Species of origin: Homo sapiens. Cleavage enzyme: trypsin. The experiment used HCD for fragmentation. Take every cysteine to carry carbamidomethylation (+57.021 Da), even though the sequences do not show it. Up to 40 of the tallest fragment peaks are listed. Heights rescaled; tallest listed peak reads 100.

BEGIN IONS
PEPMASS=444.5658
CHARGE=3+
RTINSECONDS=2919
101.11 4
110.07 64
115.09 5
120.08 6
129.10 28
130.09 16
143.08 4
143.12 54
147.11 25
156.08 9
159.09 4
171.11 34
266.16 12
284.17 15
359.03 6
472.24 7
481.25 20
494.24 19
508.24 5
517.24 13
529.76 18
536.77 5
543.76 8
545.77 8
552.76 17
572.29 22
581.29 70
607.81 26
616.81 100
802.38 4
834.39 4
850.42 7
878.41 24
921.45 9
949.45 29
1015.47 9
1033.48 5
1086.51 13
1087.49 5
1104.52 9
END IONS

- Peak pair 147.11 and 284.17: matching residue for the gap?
  Observed 137.06, residue mass 137.06, matched to histidine (H).

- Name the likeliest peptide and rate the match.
  VAAEWRSTFHK (prob. 0.99)

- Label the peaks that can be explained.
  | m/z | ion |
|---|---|
| 147.11 | y1 |
| 284.17 | y2 |
| 481.25 | y7^2+ |
| 545.77 | y8^2+ |
| 581.29 | y9^2+ |
| 616.81 | y10^2+ |
| 171.11 | b2 |
| 129.10 | y1-18 |
| 130.09 | y1-17 |
| 266.16 | y2-18 |
| 472.24 | y7-18^2+ |
| 536.77 | y8-18^2+ |
| 572.29 | y9-18^2+ |
| 607.81 | y10-18^2+ |
| 143.12 | a2 |
| 115.09 | int(AA-28) |
| 143.08 | int(AA) |
| 101.11 | immonium K |
| 110.07 | immonium H |
| 120.08 | immonium F |
| 159.09 | immonium W |

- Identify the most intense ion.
  It is y10^2+ at m/z 616.81: the last 10 residues (AAEWRSTFHK), charge 2+.